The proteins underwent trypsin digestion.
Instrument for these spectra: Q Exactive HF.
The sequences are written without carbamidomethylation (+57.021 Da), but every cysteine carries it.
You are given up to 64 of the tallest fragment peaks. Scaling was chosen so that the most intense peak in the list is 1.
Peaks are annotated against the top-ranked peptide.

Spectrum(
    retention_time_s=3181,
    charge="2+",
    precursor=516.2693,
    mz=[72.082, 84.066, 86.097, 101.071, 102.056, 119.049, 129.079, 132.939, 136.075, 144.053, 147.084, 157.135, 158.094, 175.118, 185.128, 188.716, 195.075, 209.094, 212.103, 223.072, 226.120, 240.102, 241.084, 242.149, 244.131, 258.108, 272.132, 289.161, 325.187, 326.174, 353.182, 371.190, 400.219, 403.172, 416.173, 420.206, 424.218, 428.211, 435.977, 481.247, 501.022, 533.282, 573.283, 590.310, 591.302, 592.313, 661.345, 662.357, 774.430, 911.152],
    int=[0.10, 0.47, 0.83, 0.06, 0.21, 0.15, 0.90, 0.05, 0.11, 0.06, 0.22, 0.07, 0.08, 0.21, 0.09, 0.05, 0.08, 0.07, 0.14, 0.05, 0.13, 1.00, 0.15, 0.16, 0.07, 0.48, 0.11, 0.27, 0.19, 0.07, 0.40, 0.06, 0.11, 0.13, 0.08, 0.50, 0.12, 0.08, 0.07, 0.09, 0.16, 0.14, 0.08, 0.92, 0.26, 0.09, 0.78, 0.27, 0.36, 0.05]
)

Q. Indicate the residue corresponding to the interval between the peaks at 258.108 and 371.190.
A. For a gap of 113.082, the match is leucine or isoleucine (L/I), with residue mass 113.084.

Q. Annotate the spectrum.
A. y1 +R 175.118, y3 +GG 289.161, y4 +M 420.206, y5 +L 533.282, y6 +G 590.310, y7 +A 661.345, y8 +L 774.430, b2 +EQ 258.108, b3 +L 371.190, y1-NH3 158.094, y3-NH3 272.132, y4-NH3 403.172, y6-NH3 573.283, b2-H2O 240.102, b2-NH3 241.084, b3-H2O 353.182, b4-H2O 424.218, b5-H2O 481.247, a1 102.056, LA internal 185.128, QL internal 242.149, Imm-L/I 86.097, Imm-Q 101.071

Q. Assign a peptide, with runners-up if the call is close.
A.
- EQLAGLMGGR, probability 0.99

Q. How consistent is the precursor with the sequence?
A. The expected m/z is 516.2688, making the error +1.0 ppm.

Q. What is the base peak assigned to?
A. Identity of m/z 240.102: b2-H2O - the first 2 residues (EQ), charge 1+ after loss of water.

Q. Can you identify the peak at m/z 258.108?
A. m/z 258.108 is assigned as b2, that is, the first 2 residues (EQ), charge 1+.

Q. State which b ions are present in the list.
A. b2 and b3.